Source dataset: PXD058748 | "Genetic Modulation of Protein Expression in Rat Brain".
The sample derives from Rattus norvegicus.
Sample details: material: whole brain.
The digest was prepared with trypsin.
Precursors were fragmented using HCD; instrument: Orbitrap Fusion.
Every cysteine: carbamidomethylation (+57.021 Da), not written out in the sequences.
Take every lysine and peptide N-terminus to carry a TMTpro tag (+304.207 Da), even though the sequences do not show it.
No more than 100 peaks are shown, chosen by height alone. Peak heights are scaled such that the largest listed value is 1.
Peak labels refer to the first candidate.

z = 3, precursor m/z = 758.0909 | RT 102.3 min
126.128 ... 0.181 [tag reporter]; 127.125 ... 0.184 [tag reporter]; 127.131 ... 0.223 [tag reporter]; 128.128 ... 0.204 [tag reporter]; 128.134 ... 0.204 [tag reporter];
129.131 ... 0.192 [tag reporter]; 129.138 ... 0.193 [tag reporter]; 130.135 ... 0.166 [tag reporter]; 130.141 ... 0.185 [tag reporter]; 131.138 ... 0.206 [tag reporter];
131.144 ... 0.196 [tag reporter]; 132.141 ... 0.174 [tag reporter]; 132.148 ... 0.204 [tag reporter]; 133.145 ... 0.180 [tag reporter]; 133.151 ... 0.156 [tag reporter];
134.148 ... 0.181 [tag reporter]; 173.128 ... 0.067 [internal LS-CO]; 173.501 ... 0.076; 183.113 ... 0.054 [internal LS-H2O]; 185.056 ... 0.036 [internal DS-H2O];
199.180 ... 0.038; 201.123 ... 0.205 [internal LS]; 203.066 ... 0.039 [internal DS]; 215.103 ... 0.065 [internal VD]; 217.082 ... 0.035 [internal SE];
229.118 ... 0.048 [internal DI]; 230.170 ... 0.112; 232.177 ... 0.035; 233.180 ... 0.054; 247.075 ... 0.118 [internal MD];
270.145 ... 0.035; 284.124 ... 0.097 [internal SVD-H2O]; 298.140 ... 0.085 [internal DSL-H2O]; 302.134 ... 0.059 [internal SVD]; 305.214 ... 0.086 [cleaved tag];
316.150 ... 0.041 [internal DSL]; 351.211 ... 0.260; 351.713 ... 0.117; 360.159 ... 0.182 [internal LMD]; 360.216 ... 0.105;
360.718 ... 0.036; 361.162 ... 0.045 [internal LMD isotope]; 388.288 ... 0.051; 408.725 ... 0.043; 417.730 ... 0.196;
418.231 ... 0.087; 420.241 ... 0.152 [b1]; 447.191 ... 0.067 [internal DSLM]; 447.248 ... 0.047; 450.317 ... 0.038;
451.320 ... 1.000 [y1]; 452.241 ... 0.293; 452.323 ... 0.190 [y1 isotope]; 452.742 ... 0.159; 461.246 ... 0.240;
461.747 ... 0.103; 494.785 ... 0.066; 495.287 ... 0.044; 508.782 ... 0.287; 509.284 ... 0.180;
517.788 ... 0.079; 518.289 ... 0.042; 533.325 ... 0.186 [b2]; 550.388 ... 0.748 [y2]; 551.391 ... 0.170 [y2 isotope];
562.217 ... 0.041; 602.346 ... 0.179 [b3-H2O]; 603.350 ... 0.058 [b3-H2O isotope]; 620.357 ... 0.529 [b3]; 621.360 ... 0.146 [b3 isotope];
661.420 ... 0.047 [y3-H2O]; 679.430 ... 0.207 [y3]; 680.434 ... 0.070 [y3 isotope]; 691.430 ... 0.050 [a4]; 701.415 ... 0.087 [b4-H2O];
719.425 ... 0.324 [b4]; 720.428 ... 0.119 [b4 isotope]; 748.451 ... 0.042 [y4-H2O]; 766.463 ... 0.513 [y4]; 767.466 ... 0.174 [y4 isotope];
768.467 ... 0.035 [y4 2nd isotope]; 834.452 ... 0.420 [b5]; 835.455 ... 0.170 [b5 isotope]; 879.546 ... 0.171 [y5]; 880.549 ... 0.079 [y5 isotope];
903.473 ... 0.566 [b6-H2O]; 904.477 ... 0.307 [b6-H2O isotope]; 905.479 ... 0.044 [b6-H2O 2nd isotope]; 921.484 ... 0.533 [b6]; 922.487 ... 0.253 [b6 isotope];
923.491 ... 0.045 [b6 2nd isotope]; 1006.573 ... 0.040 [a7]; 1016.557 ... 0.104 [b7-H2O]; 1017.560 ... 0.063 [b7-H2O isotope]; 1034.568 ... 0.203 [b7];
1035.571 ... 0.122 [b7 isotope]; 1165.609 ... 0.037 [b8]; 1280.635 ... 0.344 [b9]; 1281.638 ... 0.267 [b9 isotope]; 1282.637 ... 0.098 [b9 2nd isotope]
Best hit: DLSVDSLMDILSEVK
Match probability: 99%
Modified residues: only the fixed ones | Elemental formula: C87[13C]14H172N18[15N]4O33S | Share of listed intensity explained: 82% | Precursor neutral mass: 2271.251 Da